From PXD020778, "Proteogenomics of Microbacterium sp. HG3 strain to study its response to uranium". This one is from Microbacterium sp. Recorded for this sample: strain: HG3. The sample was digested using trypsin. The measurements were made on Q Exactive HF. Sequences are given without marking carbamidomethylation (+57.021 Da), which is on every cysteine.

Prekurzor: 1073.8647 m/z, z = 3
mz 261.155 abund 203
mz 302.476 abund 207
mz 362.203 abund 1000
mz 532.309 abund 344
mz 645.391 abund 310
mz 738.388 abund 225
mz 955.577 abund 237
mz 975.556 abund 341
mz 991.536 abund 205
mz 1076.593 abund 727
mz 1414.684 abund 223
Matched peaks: y3 +GGK at 261.155; y4 +T at 362.203; y6 +AV at 532.309; y7 +I at 645.391; y11 at 975.556; y12 +T at 1076.593
Proposed sequence: AGQPAELAGAYVYLASDESSYTSGSVIAVTGGK
Estimated confidence: 0.60